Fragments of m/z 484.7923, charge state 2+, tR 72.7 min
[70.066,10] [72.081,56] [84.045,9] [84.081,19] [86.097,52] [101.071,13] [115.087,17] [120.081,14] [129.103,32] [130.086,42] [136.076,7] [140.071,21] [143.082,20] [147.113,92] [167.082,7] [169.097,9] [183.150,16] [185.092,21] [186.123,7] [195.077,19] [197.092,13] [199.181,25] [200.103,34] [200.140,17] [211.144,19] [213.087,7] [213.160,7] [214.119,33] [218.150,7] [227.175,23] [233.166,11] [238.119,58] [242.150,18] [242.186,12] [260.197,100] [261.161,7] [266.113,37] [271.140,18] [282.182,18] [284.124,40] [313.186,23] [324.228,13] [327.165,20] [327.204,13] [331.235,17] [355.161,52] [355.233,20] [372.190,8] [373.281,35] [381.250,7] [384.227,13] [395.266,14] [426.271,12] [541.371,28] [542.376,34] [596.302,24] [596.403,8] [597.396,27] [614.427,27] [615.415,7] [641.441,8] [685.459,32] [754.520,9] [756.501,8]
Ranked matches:
- [Gln->pyro-Glu]-QTAAQLILK | 99%
Elemental formula: C44H77N11O13
Precursor error: -0.2 ppm
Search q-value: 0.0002
Neutral mass: 967.570 Da
Residues the ladder does not order: Q1-T2, Q5-L6
Annotation:
147.113,y1 +K
260.197,y2 +L
373.281,y3 +I
614.427,y5 +QL
685.459,y6 +A
756.501,y7 +A
213.087,b2 +[Gln->pyro-Glu]-QT
284.124,b3 +A
355.161,b4 +A
596.302,b6 +QL
129.103,y1-18
130.086,y1-17
242.186,y2-18
597.396,y5-17
195.077,b2-18
266.113,b3-18
84.045,a1
185.092,a2
327.165,a4
115.087,int. AA-28
143.082,int. AA
199.181,int. LI-28
200.103,int. AQ
227.175,int. LI
242.150,int. QL
271.140,int. AAQ
313.186,int. AQL
355.233,int. QLI
372.190,int. TAAQ
384.227,int. AAQL
426.271,int. AQLI
84.081,immonium K-17
86.097,immonium L/I
101.071,immonium Q

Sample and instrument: Organisms in this study: Bos taurus and Mus musculus. The sample: material: retina serial section; section number: 5. The enzyme used for digestion was trypsin. Measured on Q Exactive HF (HCD).